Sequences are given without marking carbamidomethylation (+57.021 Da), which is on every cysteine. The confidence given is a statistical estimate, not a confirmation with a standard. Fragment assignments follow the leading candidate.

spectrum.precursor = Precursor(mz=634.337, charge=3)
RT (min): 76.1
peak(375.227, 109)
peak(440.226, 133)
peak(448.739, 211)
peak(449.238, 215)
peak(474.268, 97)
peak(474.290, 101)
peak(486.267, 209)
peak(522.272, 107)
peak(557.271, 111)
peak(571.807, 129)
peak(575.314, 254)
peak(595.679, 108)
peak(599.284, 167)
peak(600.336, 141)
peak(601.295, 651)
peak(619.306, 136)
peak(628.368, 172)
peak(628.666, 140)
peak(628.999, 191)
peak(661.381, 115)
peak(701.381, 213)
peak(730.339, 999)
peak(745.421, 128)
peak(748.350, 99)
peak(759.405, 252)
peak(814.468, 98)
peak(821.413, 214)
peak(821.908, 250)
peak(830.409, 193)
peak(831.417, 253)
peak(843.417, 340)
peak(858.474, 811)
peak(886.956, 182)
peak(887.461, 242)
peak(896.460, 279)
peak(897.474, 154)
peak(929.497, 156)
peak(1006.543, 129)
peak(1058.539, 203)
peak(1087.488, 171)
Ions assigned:
mz,ion
375.23,y3
474.29,y4
858.47,y7
571.81,y9(2+)
830.41,y14(2+)
886.96,y15(2+)
628.37,b6
759.41,b7
896.46,b8
448.74,b8(2+)
522.27,b9(2+)
821.41,b14(2+)
821.91,y14-NH3(2+)
440.23,b8-NH3(2+)
628.67,precursor-NH3(3+)
599.28,int PTWVD
449.24,b8(2+) isotope
629.00,precursor-NH3(3+) isotope
887.46,y15(2+) isotope
Peptide call: KLADSIMHFPTWVDLK (0.99)
Modifications: none
Molecular formula: C89H137N21O23S
Monoisotopic mass: 1899.9917 Da
Cleavages seen: 9 of 15
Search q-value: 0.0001
Precursor neutral mass: 1899.989 Da
Order not shown by the fragments: A3-I6, P10-W12, L15-K16

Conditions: The analysed material came from Adineta vaga. The sample: material: whole animal soluble protein extract. The digesting enzyme was trypsin. Tandem mass spectra were obtained on timsTOF Pro.